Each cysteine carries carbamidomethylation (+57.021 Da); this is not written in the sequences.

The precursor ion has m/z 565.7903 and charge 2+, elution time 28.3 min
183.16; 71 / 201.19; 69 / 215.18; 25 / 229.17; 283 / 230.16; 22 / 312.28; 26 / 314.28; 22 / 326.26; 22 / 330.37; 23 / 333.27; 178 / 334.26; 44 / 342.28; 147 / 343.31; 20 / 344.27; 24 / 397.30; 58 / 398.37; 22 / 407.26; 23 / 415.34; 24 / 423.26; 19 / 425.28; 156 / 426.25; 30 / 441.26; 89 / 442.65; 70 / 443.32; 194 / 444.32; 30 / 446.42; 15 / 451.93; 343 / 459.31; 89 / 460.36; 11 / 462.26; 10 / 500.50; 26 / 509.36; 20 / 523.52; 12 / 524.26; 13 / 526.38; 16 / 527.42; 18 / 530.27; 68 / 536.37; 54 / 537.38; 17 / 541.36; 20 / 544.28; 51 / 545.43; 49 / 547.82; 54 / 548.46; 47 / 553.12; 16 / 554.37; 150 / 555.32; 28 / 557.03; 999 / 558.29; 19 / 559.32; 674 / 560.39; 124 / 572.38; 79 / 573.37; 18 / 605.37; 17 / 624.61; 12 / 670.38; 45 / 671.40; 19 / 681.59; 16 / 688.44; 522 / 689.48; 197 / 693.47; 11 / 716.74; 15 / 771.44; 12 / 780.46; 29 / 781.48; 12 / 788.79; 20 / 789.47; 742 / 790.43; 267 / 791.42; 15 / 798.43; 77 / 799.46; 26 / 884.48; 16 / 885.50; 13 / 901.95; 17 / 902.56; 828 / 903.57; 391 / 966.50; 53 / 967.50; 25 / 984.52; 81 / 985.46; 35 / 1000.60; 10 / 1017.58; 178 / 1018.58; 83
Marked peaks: 333.27 y2; 559.32 y4; 688.44 y5; 789.47 y6; 902.56 y7; 451.93 y7^2+; 1017.58 y8; 509.36 y8^2+; 229.17 b2; 342.28 b3; 443.32 b4; 572.38 b5; 798.43 b7; 984.52 b8; 670.38 y5-H2O; 425.28 b4-H2O; 554.37 b5-H2O; 780.46 b7-H2O; 966.50 b8-H2O; 201.19 a2; 314.28 a3; 415.34 a4; 557.03 p-H2O^2+; 426.25 b4-H2O 13C; 555.32 b5-H2O 13C; 560.39 y4 13C; 573.37 b5 13C; 689.48 y5 13C; 781.48 b7-H2O 13C; 790.43 y6 13C; 799.46 b7 13C; 903.57 y7 13C; 967.50 b8-H2O 13C; 985.46 b8 13C; 1018.58 y8 13C
Sequences that fit:
#1 IDLTEPEWK, probability 0.99
Calculated monoisotopic mass: 1129.5655 Da | Precursor mass error: +0.4 ppm | Share of listed intensity explained: 84% | Bond coverage: 7 of 8

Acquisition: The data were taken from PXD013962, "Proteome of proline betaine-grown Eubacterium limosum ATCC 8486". The sample is from Eubacterium limosum. Sample conditions: strain: ATCC 8486; material: cells; medium: defined medium with 50 mM proline betaine; treatment: growth substrate proline betaine. Proteins were proteolysed with trypsin. What were the spectra measured on? Orbitrap Fusion. The fragment scans are low resolution (about ±0.5 m/z).